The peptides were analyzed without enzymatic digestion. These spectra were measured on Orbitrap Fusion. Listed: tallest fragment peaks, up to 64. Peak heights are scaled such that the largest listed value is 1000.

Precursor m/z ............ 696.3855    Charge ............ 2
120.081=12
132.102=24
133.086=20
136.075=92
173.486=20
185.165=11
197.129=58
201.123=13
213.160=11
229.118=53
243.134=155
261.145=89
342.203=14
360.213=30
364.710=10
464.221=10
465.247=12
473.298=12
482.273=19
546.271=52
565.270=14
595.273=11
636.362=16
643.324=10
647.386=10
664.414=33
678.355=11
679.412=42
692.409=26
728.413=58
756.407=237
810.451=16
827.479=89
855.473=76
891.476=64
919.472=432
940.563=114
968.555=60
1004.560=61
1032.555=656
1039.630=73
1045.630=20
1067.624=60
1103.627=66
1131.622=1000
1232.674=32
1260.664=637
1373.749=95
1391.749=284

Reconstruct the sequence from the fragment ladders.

The neutral mass calculated from the precursor m/z 696.3855 and charge 2+ is 1390.756 Da.

Beginning at water plus a proton (19.018), read the y ions from the C-terminus:
y1 132.102: +113.084 = L/I
y2 261.145: +129.043 = E
y3 360.213: +99.068 = V
y4 473.298: +113.085 = L/I
y5 636.362: +163.064 = Y
Spacing between the final y ion and MH+: 755.40 = a gap (residues unknown)

In the b series, reading runs from the N-terminus and begins at a proton (1.007):
b 546.271: +545.264 = a gap (residues unknown)
b 643.324: +97.053 = P
b 756.407: +113.083 = L/I
b 919.472: +163.065 = Y
b 1032.555: +113.083 = L/I
b 1131.622: +99.067 = V
b 1260.664: +129.042 = E
What remains between the final b ion and the whole peptide (MH+, less water)? 113.09 = L/I

Combined: [545.264]PLYLVEL. These steps give only the mass of each gap. Any L could be I.

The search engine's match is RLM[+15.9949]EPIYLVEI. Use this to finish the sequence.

RLM[+15.9949]E weighs 545.263, for the gap of 545.264.
Total: 1390.753 Da calculated, 1390.756 Da from the precursor.

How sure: 99%
Interpreted peaks: b9 at 1131.622 | b8 at 1032.555 | b10 at 1260.664 | b7 at 919.472 | b6 at 756.407 | y2-H2O at 243.134 | imm Y at 136.075 | y2 at 261.145 | b7-CH4SO at 855.473 | a9 at 1103.627 | a7 at 891.476 | a8 at 1004.560 | b8-CH4SO at 968.555 | b9-CH4SO at 1067.624 | a6 at 728.413 | int VE at 229.118 | b4 at 546.271 | a10 at 1232.674 | y3 at 360.213 | b6-CH4SO at 692.409 | y1 at 132.102 | b4-CH4SO at 482.273 | y5 at 636.362 | y3-H2O at 342.203 | int VE-CO at 201.123 | y4 at 473.298 | int LV-CO at 185.165 | int LV at 213.160 | b5 at 643.324